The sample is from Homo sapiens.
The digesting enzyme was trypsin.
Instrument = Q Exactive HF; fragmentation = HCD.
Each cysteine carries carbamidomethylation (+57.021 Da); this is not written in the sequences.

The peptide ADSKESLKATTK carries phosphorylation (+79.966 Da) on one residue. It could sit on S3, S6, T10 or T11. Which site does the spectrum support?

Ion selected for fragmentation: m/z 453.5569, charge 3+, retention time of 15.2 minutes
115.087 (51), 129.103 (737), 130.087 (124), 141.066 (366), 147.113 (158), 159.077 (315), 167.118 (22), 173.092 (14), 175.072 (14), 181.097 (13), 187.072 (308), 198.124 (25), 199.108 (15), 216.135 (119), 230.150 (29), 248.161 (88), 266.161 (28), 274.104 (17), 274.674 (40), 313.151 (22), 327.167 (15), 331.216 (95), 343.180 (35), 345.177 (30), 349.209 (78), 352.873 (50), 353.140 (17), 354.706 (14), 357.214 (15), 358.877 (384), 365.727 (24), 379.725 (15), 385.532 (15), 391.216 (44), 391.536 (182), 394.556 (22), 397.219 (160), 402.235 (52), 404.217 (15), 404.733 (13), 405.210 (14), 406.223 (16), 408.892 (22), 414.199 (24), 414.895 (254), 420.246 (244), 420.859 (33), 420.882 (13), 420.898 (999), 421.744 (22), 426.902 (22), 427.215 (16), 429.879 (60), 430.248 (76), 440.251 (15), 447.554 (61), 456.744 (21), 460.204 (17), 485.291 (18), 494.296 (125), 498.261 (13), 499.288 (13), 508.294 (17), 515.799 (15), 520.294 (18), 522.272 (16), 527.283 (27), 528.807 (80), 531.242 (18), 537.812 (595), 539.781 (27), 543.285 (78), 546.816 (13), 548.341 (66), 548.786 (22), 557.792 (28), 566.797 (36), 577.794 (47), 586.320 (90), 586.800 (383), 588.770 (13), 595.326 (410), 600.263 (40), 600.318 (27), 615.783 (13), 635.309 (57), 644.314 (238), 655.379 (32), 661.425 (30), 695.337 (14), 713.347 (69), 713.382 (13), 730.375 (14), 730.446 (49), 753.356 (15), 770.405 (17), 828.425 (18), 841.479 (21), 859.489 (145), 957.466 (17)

The residue carrying it is S6: ADSKES[Phospho]LKATTK. The ion evidence from b5+ at 531.242, y9++ at 543.285 and y7+ at 828.425 matches a modified S6 and not a modification on S3. For y6++ at 331.216, y3+ at 349.209 and y4+ at 420.246, S6 gives a match and placement on T10 gives none. It is S6, and not T11, that fits y2+ at 248.161, y6++ at 331.216 and y4+ at 420.246.

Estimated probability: 0.99
Matched peaks:
420.898 → parent-H3PO4+++
129.103 → y1-H2O+
537.812 → y10-H3PO4++
595.326 → y11-H3PO4++
586.800 → y10++
159.077 → a2+
187.072 → b2+
420.246 → y4+
644.314 → y11++
391.536 → y10+++
147.113 → y1+
859.489 → y8-H3PO4+
494.296 → y9-H3PO4++
130.087 → y1-NH3+
216.135 → internal SK
331.216 → y6++
248.161 → y2+
349.209 → y3+
543.285 → y9++
430.248 → y8-H3PO4++
713.347 → b7-H3PO4+
548.341 → y5+
447.554 → parent-H2O+++
429.879 → y11+++
635.309 → y11-H2O++
402.235 → y4-H2O+
730.446 → y7-H3PO4+
577.794 → y10-H2O++
274.674 → y5++
600.263 → b6-H3PO4+
345.177 → internal SKE
661.425 → y6+
230.150 → y2-H2O+
266.161 → y5-NH3++
557.792 → b11-H3PO4++
198.124 → internal SK-H2O
365.727 → y7-H3PO4++
456.744 → b9-H3PO4++
828.425 → y7+
531.242 → b5+
274.104 → b3+
957.466 → y8+
460.204 → internal DSKE
327.167 → internal SKE-H2O
173.092 → internal AT